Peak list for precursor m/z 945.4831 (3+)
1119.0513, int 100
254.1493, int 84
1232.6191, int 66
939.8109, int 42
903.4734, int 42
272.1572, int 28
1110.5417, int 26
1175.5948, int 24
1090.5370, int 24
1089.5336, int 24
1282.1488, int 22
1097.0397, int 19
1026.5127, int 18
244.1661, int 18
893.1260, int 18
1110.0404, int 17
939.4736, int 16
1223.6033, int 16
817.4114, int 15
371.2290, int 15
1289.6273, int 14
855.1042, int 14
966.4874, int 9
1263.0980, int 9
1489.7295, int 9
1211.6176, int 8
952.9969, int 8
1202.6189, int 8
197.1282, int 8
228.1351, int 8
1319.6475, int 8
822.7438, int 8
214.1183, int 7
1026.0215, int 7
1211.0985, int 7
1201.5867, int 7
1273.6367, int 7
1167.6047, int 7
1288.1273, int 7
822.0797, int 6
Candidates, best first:
* GTLVNIGEAVGIIAAQSIGEPGTQLTMR with a calcium ion in place of two protons (+37.947 Da); the site is not settled - 40%
Neutral mass: 2833.427 Da
Peak labels:
903.4734	y8
1089.5336	y10
1202.6189	y11
1090.5370	y21++
1119.0513	y22++
1175.5948	y23++
1232.6191	y24++
1282.1488	y25++
855.1042	y25+++
272.1572	b3
371.2290	b4
1110.0404	y22-H2O++
1110.5417	y22-NH3++
1223.6033	y24-H2O++
1273.6367	y25-NH3++
254.1493	b3-H2O
244.1661	a3
939.4736	parent-H2O+++
939.8109	parent-NH3+++
214.1183	int(VN)
228.1351	int(NI)

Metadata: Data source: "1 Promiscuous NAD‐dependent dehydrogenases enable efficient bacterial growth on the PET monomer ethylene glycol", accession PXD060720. Sample source (organism): Paracoccus denitrificans SD1. The sample: material: cells. Enzymatic digestion was performed using trypsin. Instrument and fragmentation method: Orbitrap Exploris 480, HCD.